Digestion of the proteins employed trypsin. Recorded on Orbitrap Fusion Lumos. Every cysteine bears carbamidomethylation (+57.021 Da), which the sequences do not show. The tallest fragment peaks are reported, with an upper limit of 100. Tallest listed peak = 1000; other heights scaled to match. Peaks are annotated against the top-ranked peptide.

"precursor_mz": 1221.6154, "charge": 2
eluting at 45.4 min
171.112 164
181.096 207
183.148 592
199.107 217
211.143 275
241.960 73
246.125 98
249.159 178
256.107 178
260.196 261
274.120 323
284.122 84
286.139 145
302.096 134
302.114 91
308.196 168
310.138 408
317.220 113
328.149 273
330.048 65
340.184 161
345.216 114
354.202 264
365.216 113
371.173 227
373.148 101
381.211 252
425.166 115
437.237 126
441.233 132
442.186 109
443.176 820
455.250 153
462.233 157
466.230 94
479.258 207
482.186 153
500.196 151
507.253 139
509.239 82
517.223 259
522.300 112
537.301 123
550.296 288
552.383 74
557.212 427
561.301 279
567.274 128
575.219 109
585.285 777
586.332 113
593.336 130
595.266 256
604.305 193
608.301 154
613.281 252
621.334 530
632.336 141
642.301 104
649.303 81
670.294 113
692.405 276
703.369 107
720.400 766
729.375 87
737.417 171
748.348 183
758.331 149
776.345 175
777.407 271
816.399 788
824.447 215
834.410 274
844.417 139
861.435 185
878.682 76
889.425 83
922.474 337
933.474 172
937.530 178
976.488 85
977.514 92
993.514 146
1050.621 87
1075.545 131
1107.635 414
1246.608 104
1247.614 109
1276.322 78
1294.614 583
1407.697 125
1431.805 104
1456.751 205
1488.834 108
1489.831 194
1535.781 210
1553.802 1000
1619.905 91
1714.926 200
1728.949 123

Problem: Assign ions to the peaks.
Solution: y2 260.20, y4 561.30, y5 632.34, y6 834.41, y7 933.47, y9 1075.55, y11 1246.61, y13 1456.75, y14 1553.80, y14(2+) 777.41, b7 776.35, b8 889.43, y6-H2O 816.40, y14-H2O 1535.78, b7-H2O 758.33, a2 249.16, a7 748.35, a8 861.44, DGL internal 286.14, EDG internal 302.10, LPP internal 308.20, PTE-H2O internal 310.14, PTE internal 328.15, GLPP internal 365.22, AWD internal 373.15, LPTE internal 441.23, PTED internal 443.18, PPLGN internal 479.26, PTEDG internal 500.20, PPLGNA internal 550.30, W[+15.9949]AWD internal 575.22, PTEDGL internal 613.28, y11 isotope 1247.61

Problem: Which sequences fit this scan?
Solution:
  YLPTEDGLPPLGNAAVW[+15.9949]AWDIK - 90%

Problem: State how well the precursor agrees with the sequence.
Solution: Compared with the calculated m/z (1221.6206), the error amounts to -4.3 ppm.

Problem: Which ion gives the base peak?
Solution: The peak at m/z 1553.802 comes from y14, that is, the last 14 residues (PPLGNAAVWAWDIK), charge 1+.

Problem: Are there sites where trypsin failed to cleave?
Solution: None.